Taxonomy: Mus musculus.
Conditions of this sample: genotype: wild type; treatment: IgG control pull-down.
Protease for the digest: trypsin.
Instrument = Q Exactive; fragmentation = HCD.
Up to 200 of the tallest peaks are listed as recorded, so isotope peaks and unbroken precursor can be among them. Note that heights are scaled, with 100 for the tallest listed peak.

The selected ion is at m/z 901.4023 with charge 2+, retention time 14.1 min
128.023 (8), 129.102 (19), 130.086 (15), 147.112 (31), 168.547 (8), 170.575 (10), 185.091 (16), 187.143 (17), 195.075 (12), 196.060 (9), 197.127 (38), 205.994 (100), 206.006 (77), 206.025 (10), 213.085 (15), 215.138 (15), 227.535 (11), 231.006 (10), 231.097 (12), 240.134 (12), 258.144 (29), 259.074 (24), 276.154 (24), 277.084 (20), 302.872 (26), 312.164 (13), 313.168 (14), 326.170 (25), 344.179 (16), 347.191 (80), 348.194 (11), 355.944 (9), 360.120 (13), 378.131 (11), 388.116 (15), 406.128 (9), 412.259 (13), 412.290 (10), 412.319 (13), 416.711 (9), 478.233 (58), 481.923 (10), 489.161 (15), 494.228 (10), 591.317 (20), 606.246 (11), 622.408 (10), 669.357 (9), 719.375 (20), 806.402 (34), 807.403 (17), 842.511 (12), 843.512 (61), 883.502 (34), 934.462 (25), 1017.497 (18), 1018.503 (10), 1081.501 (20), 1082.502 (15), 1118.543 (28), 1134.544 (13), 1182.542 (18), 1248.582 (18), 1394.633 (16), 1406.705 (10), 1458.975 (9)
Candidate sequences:
* LTEM[Oxidation]ETM[Oxidation]QSQLMAEK, probability 99%
Theoretical neutral mass: 1800.7944 Da
Error: -2.4 ppm
Cleavages seen: 12 of 14
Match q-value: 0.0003
Measured neutral mass: 1800.790 Da
Peak assignments: 129.102 y1-H2O, 130.086 y1-NH3, 147.112 y1, 187.143 a2, 197.127 b2-H2O, 215.138 b2, 258.144 y2-H2O, 276.154 y2, 326.170 b3-H2O, 344.179 b3, 347.191 y3, 348.194 y3 iso1, 360.120 internal TEM[Oxidation]-H2O, 378.131 internal TEM[Oxidation], 388.116 internal EM[Oxidation]E-H2O, 406.128 internal EM[Oxidation]E, 478.233 y4, 591.317 y5, 719.375 y6, 806.402 y7, 807.403 y7 iso1, 934.462 y8, 1017.497 y9-CH4SO, 1018.503 y9-CH4SO iso1, 1081.501 y9, 1082.502 y9 iso1, 1118.543 y10-CH4SO, 1182.542 y10